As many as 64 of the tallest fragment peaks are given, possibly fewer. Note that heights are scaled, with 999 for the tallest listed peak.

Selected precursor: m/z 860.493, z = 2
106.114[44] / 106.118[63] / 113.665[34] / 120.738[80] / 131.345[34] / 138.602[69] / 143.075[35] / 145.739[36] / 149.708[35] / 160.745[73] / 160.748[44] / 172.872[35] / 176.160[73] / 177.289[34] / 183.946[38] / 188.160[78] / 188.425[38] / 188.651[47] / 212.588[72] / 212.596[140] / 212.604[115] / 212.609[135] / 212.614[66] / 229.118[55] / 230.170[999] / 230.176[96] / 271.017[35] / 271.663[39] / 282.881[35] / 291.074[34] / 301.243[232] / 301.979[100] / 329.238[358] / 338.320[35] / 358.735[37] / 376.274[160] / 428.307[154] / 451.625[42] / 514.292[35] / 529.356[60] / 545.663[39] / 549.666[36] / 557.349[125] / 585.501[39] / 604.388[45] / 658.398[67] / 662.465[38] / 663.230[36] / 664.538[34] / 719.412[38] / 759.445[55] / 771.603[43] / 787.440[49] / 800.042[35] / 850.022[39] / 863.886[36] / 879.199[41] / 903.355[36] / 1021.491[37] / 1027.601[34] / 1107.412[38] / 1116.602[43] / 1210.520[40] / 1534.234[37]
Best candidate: [TMT6plex]-VVETETIDLDK[TMT6plex] - 99%
Modifications: a TMT 6/10/11-plex tag on the N-terminus and a TMT 6/10/11-plex tag on K11
Molecular formula: C70[13C]8H132N14[15N]2O26
Matched intensity: 48%
Backbone bonds with an ion: 8 of 10
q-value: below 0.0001
Observed mass: 1718.971 Da
Peak identities:
230.17: tag ion
301.24: a1+
329.24: b1+
376.27: y1+
428.31: b2+
529.36: a3+
557.35: b3+
604.39: y3+
658.40: b4+
719.41: y4+
759.45: a5+
787.44: b5+
1116.60: b8+

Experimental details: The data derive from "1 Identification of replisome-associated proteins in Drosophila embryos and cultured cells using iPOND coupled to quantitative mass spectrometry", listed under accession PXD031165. Organism(s): Drosophila melanogaster. iPOND (isolation of proteins on nascent DNA) coupled to TMT quantitative proteomics was used to identify replication fork-associated proteins in post-MZT Drosophila embryos and cultured S2 cells. EdU pulse-labelled samples were compared with thymidine chase controls across biological replicates multiplexed in one TMT experiment per system. Sample details: material: whole embryos; time: 3-5 h after egg laying (post-MZT); extract: iPOND streptavidin pull-down of EdU-labelled nascent chromatin; multiplexed conditions: EdU pulse and thymidine chase replicates. Protease: trypsin. The method of fragmentation was HCD.